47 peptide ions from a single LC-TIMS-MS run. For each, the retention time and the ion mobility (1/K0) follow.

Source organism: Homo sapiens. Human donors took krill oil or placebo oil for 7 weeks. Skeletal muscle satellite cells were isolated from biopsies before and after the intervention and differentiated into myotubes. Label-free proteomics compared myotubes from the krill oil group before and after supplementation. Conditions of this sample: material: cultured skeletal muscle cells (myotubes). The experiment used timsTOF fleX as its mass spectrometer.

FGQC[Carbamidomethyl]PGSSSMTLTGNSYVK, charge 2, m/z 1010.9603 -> 1/K0 1.062, RT 25.4 min
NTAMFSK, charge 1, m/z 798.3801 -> 1/K0 1.179, RT 10.2 min
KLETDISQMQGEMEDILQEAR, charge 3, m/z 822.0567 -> 1/K0 0.869, RT 48.4 min
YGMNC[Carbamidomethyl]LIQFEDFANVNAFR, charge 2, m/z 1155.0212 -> 1/K0 1.136, RT 55.0 min
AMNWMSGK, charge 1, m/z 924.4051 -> 1/K0 1.262, RT 17.4 min
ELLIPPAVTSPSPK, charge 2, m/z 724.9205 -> 1/K0 0.951, RT 33.0 min
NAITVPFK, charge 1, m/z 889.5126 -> 1/K0 1.257, RT 24.2 min
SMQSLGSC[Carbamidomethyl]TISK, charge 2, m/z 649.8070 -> 1/K0 0.862, RT 15.8 min
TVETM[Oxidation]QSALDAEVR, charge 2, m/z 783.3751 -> 1/K0 0.915, RT 17.9 min
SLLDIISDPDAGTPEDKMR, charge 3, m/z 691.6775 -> 1/K0 0.893, RT 39.4 min
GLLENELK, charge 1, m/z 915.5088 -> 1/K0 1.274, RT 21.6 min
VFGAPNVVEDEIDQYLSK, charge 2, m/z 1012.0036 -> 1/K0 1.084, RT 52.2 min
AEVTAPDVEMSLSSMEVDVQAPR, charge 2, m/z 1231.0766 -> 1/K0 1.170, RT 44.2 min
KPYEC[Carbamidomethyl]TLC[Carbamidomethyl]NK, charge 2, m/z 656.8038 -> 1/K0 0.858, RT 8.3 min
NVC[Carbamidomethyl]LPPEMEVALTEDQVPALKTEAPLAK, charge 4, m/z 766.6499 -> 1/K0 0.928, RT 47.2 min
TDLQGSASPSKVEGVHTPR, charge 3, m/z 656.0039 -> 1/K0 0.887, RT 13.5 min
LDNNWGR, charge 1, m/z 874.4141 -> 1/K0 1.225, RT 11.5 min
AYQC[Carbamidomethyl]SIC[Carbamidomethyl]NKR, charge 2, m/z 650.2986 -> 1/K0 0.861, RT 7.6 min
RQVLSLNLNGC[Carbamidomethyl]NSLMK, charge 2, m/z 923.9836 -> 1/K0 1.020, RT 40.9 min
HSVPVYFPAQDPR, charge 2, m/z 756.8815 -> 1/K0 0.948, RT 21.8 min
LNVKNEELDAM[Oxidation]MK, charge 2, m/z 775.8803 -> 1/K0 0.956, RT 16.8 min
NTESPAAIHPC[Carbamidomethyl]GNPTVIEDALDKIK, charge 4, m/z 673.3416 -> 1/K0 0.923, RT 35.3 min
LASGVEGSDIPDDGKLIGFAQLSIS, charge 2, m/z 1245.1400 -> 1/K0 1.182, RT 50.1 min
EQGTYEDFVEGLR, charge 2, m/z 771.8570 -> 1/K0 0.925, RT 32.5 min
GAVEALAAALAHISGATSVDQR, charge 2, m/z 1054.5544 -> 1/K0 1.181, RT 52.4 min
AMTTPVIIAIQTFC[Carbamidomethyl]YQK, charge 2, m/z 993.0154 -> 1/K0 1.060, RT 52.5 min
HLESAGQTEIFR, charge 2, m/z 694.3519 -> 1/K0 0.900, RT 16.3 min
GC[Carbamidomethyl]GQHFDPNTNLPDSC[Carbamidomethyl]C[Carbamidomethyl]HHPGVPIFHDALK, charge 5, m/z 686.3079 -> 1/K0 0.875, RT 25.8 min
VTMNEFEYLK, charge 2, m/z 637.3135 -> 1/K0 0.895, RT 30.3 min
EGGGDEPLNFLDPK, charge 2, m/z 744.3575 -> 1/K0 0.931, RT 35.9 min
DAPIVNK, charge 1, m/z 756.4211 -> 1/K0 1.136, RT 9.4 min
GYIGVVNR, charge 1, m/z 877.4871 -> 1/K0 1.247, RT 15.4 min
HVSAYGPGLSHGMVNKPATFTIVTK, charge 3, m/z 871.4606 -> 1/K0 0.975, RT 24.4 min
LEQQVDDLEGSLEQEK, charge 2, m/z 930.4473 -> 1/K0 1.014, RT 27.1 min
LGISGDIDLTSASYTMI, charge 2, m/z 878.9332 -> 1/K0 1.001, RT 55.3 min
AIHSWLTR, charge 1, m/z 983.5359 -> 1/K0 1.275, RT 15.6 min
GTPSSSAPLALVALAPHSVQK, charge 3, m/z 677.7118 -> 1/K0 0.915, RT 34.8 min
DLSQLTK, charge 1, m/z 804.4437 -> 1/K0 1.191, RT 16.3 min
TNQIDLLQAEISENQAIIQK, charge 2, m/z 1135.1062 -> 1/K0 1.145, RT 43.6 min
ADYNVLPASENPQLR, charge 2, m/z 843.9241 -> 1/K0 0.992, RT 26.4 min
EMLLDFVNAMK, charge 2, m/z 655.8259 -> 1/K0 0.868, RT 49.4 min
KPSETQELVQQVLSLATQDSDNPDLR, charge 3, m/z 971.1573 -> 1/K0 0.919, RT 53.6 min
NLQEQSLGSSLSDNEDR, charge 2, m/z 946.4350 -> 1/K0 1.029, RT 20.5 min
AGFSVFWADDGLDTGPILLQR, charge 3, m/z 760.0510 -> 1/K0 0.931, RT 56.8 min
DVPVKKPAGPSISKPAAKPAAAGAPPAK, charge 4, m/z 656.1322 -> 1/K0 0.881, RT 13.5 min
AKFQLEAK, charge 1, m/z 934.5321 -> 1/K0 1.272, RT 10.6 min
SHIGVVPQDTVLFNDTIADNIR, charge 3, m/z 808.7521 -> 1/K0 0.882, RT 40.4 min